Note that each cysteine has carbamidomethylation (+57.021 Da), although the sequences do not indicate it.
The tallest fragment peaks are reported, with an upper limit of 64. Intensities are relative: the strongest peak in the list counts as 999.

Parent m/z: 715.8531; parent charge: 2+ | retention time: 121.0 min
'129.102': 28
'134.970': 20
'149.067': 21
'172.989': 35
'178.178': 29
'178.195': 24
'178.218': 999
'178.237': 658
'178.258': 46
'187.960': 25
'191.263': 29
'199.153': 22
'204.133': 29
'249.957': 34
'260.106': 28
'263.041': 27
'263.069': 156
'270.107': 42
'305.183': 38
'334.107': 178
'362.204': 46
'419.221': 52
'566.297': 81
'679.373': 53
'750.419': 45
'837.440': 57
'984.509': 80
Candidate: M(+15.99)DALFSALFGGTGK (prob. 99%)
Modified residues: oxidation on M1
Molecular formula: C64H99N15O20S
Mass error: +0.3 ppm
Bond coverage: 11 of 13
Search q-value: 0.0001
Neutral mass: 1429.692 Da
Order not shown by the fragments: M1-D2, G13-K14
Fragment assignments: [(129.102, "y1-H2O"), (204.133, "y2"), (263.069, "b2"), (270.107, "b3-CH4SO"), (305.183, "y3"), (334.107, "b3"), (362.204, "y4"), (419.221, "y5"), (566.297, "y6"), (679.373, "y7"), (750.419, "y8"), (837.440, "y9"), (984.509, "y10")]

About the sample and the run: This one is from Arabidopsis thaliana. The study asks whether the Arabidopsis histone chaperone ASF1 works with the HIRA (H3.3) or CAF-1 (H3.1) deposition pathway. Immunoprecipitation-mass spectrometry of tagged ASF1A and ASF1B from inflorescences identified interacting proteins, alongside genetic, chromatin and transcriptomic analyses of asf1 mutants. Sample details: strain: Col-0; method: IP-MS, 140 min gradient, Orbitrap. Enzyme: trypsin. Ion dissociation was performed by HCD.